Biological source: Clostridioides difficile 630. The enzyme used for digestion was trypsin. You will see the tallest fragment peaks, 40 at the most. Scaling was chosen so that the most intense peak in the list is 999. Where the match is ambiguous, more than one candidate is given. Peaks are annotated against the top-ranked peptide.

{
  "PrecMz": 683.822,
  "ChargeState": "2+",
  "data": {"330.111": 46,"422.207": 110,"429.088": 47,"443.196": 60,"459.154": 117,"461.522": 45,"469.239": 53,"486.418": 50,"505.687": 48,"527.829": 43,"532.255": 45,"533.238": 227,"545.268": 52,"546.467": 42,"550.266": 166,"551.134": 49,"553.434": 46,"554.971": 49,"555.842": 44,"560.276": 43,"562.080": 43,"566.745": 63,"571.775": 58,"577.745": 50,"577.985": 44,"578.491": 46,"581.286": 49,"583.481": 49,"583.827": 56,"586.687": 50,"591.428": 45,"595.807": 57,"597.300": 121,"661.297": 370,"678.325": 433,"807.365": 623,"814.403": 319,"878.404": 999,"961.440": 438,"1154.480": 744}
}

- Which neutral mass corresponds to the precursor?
  It is 1365.629 Da, since (m/z − 1.00728) × 2 gives that value.

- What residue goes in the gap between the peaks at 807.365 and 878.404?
  The interval measures 71.039 and matches alanine (A), residue mass 71.037.

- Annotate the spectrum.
  422.21 (y4), 550.27 (y5 +Q), 678.33 (y6 +Q), 807.37 (y7 +E), 878.40 (y8 +A), 1154.48 (y10 +EM[Oxidation]), 577.75 (y10++), 560.28 (b5), 533.24 (y5-NH3), 661.30 (y6-NH3), 814.40 (y8-CH4SO), 961.44 (y9-CH4SO)

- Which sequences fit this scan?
  1) LVEM[Oxidation]AEQQM[Oxidation]AGK [almost certain]

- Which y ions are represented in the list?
  y4, y5, y6, y7, y8 and y10.

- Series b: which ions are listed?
  b5.

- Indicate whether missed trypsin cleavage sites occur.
  None were missed.